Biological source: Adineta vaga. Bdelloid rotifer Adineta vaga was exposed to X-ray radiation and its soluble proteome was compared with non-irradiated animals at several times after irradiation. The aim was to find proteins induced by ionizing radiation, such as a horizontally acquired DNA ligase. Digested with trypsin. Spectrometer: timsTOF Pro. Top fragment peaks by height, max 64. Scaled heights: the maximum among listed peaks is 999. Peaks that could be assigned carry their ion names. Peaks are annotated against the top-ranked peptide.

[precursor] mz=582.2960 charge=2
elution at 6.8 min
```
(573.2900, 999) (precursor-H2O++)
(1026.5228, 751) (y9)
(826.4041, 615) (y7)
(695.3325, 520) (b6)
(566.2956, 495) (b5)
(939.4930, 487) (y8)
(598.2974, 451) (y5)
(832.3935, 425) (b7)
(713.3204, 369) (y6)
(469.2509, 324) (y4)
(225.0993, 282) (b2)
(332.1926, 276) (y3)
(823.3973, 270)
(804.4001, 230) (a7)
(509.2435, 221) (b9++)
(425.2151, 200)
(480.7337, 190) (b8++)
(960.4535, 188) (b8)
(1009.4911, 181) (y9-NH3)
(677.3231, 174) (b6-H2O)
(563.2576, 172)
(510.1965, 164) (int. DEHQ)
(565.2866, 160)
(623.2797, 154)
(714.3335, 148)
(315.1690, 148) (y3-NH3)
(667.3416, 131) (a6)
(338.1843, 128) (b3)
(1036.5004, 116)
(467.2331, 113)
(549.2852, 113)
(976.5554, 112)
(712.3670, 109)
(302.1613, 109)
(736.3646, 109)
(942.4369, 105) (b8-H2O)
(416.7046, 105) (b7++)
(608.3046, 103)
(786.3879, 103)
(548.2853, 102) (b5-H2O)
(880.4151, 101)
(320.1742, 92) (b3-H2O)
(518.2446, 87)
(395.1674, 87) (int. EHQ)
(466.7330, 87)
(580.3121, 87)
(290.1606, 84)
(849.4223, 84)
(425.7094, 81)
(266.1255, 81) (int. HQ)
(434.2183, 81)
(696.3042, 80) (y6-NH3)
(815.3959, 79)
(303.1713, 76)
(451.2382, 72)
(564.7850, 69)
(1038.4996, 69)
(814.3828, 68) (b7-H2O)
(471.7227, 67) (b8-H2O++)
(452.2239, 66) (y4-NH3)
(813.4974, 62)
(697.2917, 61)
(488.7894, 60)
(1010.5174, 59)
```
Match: HSLLDEHQGK, 99%
PTMs: none
Chemical formula: C49H78N16O17
Monoisotopic mass: 1162.5731 Da
Precursor error: +3.7 ppm
Observed mass: 1162.577 Da